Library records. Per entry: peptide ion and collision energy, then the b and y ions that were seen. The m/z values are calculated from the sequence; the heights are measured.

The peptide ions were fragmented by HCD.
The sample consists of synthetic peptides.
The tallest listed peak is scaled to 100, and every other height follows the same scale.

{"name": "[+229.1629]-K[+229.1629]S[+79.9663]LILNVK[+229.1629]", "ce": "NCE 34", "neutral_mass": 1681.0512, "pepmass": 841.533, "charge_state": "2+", "data": [[376.2757, 100, "y1"], [475.3441, 36, "y2"], [587.4281, 59, "b1"], [589.3871, 48, "y3"], [604.3644, 6, "b6^2"], [653.8986, 4, "b7^2"], [702.4711, 45, "y4"], [815.5552, 23, "y5"], [928.6393, 28, "y6"]]}

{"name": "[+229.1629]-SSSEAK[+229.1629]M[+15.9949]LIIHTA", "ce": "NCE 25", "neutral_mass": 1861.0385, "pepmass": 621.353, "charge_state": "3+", "data": [[191.1026, 9, "y2"], [328.1616, 28, "y3"], [441.2456, 8, "y4"], [524.8056, 3, "b6^2"], [586.3572, 11, "y8^2"], [598.3233, 8, "b7^2"], [620.3089, 3, "b4"], [621.8757, 36, "y9^2"], [654.8653, 17, "b8^2"], [711.4073, 56, "b9^2"], [767.9494, 100, "b10^2"], [836.4788, 15, "b11^2"]]}

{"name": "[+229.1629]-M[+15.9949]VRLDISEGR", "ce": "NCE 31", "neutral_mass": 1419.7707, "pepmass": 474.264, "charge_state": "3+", "data": [[175.1190, 19, "y1"], [224.6112, 1, "y4^2"], [232.1404, 100, "y2"], [281.1532, 3, "y5^2"], [316.6912, 11, "b3^2"], [361.1830, 9, "y3"], [373.2332, 2, "b4^2"], [377.2056, 8, "b1"], [430.7467, 63, "b5^2"], [448.2150, 45, "y4"], [473.2592, 4, "y8^2"], [476.2740, 4, "b2"], [487.2887, 6, "b6^2"], [522.7935, 23, "y9^2"], [530.8047, 9, "b7^2"], [561.2991, 92, "y5"], [595.3260, 54, "b8^2"], [623.8368, 13, "b9^2"], [676.3260, 21, "y6"], [789.4101, 19, "y7"]]}

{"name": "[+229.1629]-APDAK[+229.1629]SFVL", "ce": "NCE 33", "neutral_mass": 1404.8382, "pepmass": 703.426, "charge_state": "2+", "data": [[231.1703, 4, "y2"], [301.2073, 96, "b1"], [398.2601, 1, "b2"], [471.2946, 15, "b5^2"], [513.2870, 51, "b3"], [514.8107, 15, "b6^2"], [553.3264, 14, "y8^2"], [584.3242, 4, "b4"], [588.3448, 67, "b7^2"], [637.8791, 100, "b8^2"], [822.5287, 3, "y5"], [893.5658, 30, "y6"], [1008.5927, 2, "y7"], [1105.6455, 51, "y8"]]}

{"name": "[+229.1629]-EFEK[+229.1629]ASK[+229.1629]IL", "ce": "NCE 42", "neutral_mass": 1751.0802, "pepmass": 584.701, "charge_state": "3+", "data": [[132.1019, 7, "y1"], [245.1860, 7, "y2"], [359.2128, 100, "b1"], [496.7945, 29, "b4^2"], [506.2812, 32, "b2"], [532.3130, 25, "b5^2"], [559.3891, 32, "y6^2"], [575.8290, 33, "b6^2"], [602.4438, 23, "y3"], [623.9104, 16, "y7^2"], [635.3238, 48, "b3"], [689.4759, 46, "y4"], [697.4446, 51, "y8^2"], [760.5130, 42, "y5"], [1063.6188, 5, "b5"], [1150.6509, 5, "b6"]]}

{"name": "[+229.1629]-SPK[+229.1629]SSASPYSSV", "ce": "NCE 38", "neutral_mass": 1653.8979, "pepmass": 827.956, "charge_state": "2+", "data": [[118.0863, 3, "y1"], [205.1183, 10, "y2"], [292.1503, 4, "y3"], [317.2022, 31, "b1"], [455.2137, 2, "y4"], [508.8107, 34, "b6^2"], [552.3267, 100, "b7^2"], [600.8531, 11, "b8^2"], [639.2985, 2, "y6"], [682.3847, 49, "b9^2"], [725.9008, 32, "b10^2"], [769.4167, 13, "b11^2"], [771.5129, 3, "b3"], [858.5449, 3, "b4"], [945.5770, 6, "b5"], [1016.6141, 11, "b6"], [1103.6461, 16, "b7"], [1338.7102, 7, "y11"], [1363.7622, 2, "b9"]]}

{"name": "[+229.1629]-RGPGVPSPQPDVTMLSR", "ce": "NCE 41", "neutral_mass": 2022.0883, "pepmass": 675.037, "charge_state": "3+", "data": [[175.1190, 28, "y1"], [193.6393, 2, "b1^2"], [222.1500, 3, "b2^2"], [262.1510, 6, "y2"], [299.1871, 20, "b4^2"], [348.7213, 28, "b5^2"], [386.2713, 16, "b1"], [397.2477, 24, "b6^2"], [440.7637, 30, "b7^2"], [443.2928, 5, "b2"], [459.7393, 2, "y8^2"], [489.2901, 8, "b8^2"], [553.3194, 32, "b9^2"], [597.3670, 18, "b4"], [607.3232, 21, "y5"], [659.3593, 16, "b11^2"], [696.4354, 38, "b5"], [706.3916, 61, "y6"], [759.4173, 5, "b13^2"], [821.4186, 19, "y7"], [880.5202, 17, "b7"], [918.4713, 100, "y8"], [1046.5299, 6, "y9"], [1105.6316, 5, "b9"], [1143.5826, 10, "y10"], [1230.6147, 3, "y11"]]}

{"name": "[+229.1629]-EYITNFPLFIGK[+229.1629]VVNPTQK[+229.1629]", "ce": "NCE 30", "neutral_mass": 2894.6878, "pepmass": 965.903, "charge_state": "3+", "data": [[359.2128, 41, "b1"], [376.2757, 35, "y1"], [504.3343, 18, "y2"], [522.2761, 41, "b2"], [605.3820, 6, "y3"], [635.3602, 47, "b3"], [686.4398, 18, "y8^2"], [702.4348, 94, "y4"], [714.9506, 53, "y9^2"], [736.4079, 24, "b4"], [771.4926, 24, "y10^2"], [816.4777, 71, "y5"], [845.0268, 18, "y11^2"], [850.4508, 47, "b5"], [915.5461, 71, "y6"], [941.5476, 82, "b12^2"], [950.0952, 100, "y13^2"], [991.0818, 76, "b13^2"], [997.5192, 82, "b6"], [1014.6145, 35, "y7"], [1023.6295, 35, "y14^2"], [1040.6160, 88, "b14^2"], [1080.6509, 29, "y15^2"], [1097.6375, 94, "b15^2"], [1131.1747, 65, "y16^2"], [1187.7168, 35, "y17^2"], [1196.6876, 6, "b17^2"], [1207.6560, 18, "b8"], [1260.7169, 18, "b18^2"], [1269.2484, 41, "y18^2"], [1354.7245, 18, "b9"], [1428.8939, 29, "y9"], [1467.8085, 12, "b10"], [1541.9779, 12, "y10"]]}

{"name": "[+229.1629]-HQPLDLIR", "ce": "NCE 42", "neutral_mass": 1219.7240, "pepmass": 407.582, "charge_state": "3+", "data": [[175.1190, 67, "y1"], [184.1182, 40, "b1^2"], [248.1475, 27, "b2^2"], [288.2030, 12, "y2"], [296.6739, 1, "b3^2"], [367.2291, 100, "b1"], [401.2871, 47, "y3"], [495.2877, 28, "b2"], [516.3140, 29, "y4"], [629.3981, 13, "y5"], [726.4509, 7, "y6"]]}

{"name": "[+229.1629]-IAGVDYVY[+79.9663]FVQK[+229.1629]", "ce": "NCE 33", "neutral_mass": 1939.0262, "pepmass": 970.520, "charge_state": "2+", "data": [[343.2543, 81, "b1"], [376.2757, 69, "y1"], [414.2914, 48, "b2"], [471.3128, 29, "b3"], [504.3343, 52, "y2"], [570.3813, 36, "b4"], [603.4027, 20, "y3"], [685.4082, 100, "b5"], [750.4711, 19, "y4"], [799.3969, 1, "y11^2"], [848.4716, 21, "b6"], [947.5400, 25, "b7"], [993.5008, 19, "y5"], [1092.5692, 10, "y6"], [1190.5696, 10, "b8"], [1255.6326, 33, "y7"], [1337.6381, 7, "b9"], [1370.6595, 16, "y8"], [1436.7064, 9, "b10"], [1469.7279, 3, "y9"], [1526.7494, 12, "y10"], [1564.7650, 6, "b11"], [1597.7865, 16, "y11"]]}

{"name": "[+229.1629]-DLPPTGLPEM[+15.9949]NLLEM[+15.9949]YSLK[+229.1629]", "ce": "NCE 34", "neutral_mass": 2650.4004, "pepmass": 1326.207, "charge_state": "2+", "data": [[345.1971, 88, "b1"], [376.2757, 40, "y1"], [458.2812, 100, "b2"], [489.3598, 16, "y2"], [555.3340, 30, "b3"], [576.3918, 19, "y3"], [739.4551, 17, "y4"], [753.4344, 11, "b5"], [810.4559, 27, "b6"], [864.9411, 3, "y12^2"], [886.4905, 7, "y5"], [923.5400, 57, "b7"], [1015.5331, 9, "y6"], [1097.5704, 21, "y17^2"], [1128.6172, 4, "y7"], [1149.6353, 8, "b9"], [1241.7013, 4, "y8"], [1355.7443, 2, "y9"], [1523.7977, 2, "b12"], [1728.8750, 5, "y12"]]}